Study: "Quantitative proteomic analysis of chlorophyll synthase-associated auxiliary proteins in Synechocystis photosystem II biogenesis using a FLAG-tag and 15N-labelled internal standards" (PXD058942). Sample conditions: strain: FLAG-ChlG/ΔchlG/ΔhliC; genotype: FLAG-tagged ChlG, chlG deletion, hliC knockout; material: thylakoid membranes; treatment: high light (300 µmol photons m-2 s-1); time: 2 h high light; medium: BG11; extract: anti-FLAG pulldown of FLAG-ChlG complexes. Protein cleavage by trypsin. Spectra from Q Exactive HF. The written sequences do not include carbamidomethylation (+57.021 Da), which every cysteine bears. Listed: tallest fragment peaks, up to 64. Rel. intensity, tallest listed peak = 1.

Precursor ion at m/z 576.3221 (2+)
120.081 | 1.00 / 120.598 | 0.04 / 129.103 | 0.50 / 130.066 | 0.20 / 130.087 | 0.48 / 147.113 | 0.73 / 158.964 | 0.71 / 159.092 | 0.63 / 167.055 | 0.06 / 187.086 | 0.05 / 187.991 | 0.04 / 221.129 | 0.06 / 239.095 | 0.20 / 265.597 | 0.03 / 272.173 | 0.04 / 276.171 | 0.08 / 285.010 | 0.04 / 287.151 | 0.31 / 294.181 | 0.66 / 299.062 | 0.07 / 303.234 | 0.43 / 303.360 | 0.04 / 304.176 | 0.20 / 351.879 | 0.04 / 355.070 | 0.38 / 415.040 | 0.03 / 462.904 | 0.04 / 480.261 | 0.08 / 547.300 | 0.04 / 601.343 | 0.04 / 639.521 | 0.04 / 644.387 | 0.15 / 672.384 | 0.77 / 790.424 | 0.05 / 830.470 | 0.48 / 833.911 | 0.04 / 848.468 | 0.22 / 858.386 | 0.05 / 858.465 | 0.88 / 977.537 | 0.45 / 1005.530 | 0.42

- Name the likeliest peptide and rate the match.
  FRPSLAWFK [very strong]

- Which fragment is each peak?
  * 120.08 = imm F
* 129.10 = y(1)-H2O
* 130.09 = y(1)-NH3
* 147.11 = y(1)
* 159.09 = imm W
* 276.17 = y(2)-H2O
* 287.15 = b(2)-NH3
* 294.18 = y(2)
* 304.18 = b(2)
* 480.26 = y(3)
* 601.34 = b(5)
* 644.39 = a(6)
* 672.38 = b(6)
* 830.47 = a(7)
* 848.47 = y(7)
* 858.47 = b(7)
* 977.54 = a(8)
* 1005.53 = b(8)

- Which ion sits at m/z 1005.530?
  m/z 1005.530 represents b(8), namely the first 8 residues (FRPSLAWF), charge 1+.